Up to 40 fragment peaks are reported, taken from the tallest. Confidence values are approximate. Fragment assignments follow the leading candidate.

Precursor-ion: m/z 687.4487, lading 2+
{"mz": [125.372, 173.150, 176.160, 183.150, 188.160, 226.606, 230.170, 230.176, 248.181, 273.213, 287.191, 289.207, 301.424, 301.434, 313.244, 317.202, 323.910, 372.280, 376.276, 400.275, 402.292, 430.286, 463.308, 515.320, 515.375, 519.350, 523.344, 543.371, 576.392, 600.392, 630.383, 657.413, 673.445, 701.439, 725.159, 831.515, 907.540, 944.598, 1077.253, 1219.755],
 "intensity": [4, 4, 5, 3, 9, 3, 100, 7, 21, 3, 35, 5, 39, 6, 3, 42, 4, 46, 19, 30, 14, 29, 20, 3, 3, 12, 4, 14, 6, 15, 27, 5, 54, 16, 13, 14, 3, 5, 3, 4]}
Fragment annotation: 376.276 y(1); 463.308 y(2); 576.392 y(3); 673.445 y(4); 831.515 y(6); 944.598 y(7); 317.202 b(1); 430.286 b(2); 543.371 b(3); 600.392 b(4); 701.439 b(5); 289.207 a(1); 402.292 a(2); 515.375 a(3); 230.170 cleaved tag
Possible peptides:
#1 (tmt)-SILGTPLSK(tmt) (0.90)
Monoisotopic mass: 1372.8695 Da
Matched intensity: 54%
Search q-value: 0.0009
Protein: Myotubularin-related protein 10 (Mtmr10, Q7TPM9)
Taxon: Mus musculus
Observed mass: 1372.883 Da

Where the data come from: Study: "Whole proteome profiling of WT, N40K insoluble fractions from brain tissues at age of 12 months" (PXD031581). The sample material stems from Mus musculus. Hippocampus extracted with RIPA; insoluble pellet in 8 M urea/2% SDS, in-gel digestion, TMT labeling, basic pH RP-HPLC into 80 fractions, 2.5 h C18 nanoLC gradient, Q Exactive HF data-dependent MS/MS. Experimental condition: run type: fraction series; material: hippocampus; time: 12 months of age; extract: RIPA-insoluble fraction (8 M urea, 2% SDS); tmt mix: wild type and N40K transgenic; fraction: 34. Proteolysis was carried out with trypsin. How were the spectra acquired? On Q Exactive HF, using HCD.